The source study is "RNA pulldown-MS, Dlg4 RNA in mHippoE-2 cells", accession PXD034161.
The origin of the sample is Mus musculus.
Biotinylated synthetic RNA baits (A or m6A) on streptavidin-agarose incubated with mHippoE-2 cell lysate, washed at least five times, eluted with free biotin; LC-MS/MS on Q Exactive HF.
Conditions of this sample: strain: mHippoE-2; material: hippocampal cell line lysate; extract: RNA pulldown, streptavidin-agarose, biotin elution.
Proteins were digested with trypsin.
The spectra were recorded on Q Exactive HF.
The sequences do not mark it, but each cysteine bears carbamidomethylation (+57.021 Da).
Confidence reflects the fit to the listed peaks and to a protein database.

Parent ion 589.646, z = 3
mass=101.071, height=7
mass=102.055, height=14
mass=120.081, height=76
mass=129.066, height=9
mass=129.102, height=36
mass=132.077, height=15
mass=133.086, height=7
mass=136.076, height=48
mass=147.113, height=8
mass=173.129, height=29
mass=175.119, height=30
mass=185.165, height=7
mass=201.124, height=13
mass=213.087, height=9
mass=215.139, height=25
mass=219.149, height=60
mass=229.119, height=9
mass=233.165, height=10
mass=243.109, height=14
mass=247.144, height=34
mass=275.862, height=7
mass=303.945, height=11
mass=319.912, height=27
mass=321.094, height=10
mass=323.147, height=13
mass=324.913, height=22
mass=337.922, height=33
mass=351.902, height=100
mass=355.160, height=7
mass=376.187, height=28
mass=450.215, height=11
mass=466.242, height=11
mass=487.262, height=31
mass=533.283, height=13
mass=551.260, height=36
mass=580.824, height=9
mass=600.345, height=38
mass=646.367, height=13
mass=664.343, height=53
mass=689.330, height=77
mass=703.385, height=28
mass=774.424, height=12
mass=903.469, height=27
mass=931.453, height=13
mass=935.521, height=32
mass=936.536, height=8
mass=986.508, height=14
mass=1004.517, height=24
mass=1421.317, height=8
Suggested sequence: RYNVLGAETVLTQM(+15.99)R (0.99)
Monoisotopic mass: 1765.9145 Da
Backbone bonds with an ion: 10 of 14
Protein match: Heterogeneous nuclear ribonucleoprotein U-like protein 2 (Hnrnpul2, Q00PI9)
Residues the ladder does not order: R1-V4, Q13-M14
What each peak is: 101.071 imm. Q | 102.055 imm. E | 136.076 imm. Y | 175.119 y1 | 450.215 y3 | 487.262 y4-CH4SO | 533.283 b4 | 551.260 y4 | 600.345 y5-CH4SO | 646.367 b5 | 664.343 y5 | 703.385 b6 | 774.424 b7 | 903.469 b8 | 986.508 b9-H2O | 1004.517 b9